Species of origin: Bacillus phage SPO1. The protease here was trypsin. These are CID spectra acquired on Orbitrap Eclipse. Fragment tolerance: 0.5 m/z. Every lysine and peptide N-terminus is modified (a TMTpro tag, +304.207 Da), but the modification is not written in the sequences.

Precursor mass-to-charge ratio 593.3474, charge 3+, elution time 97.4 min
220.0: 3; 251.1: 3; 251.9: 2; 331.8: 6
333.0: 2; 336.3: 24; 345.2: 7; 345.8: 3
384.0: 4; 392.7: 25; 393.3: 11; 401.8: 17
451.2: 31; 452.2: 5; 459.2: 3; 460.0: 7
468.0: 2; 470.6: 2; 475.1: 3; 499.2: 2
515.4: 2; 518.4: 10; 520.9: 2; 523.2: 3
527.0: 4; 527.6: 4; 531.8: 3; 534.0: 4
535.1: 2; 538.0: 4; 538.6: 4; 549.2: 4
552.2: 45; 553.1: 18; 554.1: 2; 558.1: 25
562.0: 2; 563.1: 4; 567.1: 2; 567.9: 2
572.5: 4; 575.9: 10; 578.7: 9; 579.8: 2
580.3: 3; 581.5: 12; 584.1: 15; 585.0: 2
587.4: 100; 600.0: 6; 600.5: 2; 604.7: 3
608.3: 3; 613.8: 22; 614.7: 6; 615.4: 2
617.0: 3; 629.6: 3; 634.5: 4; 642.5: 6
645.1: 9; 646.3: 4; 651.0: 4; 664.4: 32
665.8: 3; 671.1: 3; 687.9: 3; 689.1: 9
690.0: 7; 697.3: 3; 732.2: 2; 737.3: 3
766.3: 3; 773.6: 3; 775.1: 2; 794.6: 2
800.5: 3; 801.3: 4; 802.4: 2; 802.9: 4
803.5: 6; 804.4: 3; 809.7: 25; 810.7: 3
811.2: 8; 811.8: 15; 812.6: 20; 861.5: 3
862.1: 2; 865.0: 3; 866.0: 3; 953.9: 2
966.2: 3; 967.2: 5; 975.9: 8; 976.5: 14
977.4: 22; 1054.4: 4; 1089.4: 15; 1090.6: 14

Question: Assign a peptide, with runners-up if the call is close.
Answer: GLGISEDLHTK [0.99]

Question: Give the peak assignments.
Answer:
401.8,y(4)^2
451.2,y(1)
452.2,y(1) 13C
475.1,b(2)
552.2,y(2)
553.1,y(2) 13C
558.1,y(7)-H2O^2
587.4,precursor-H2O^3
613.8,b(9)^2
645.1,b(4)
646.3,b(4) 13C
664.4,b(10)^2
689.1,y(3)
732.2,b(5)
861.5,b(6)
976.5,b(7)
1089.4,b(8)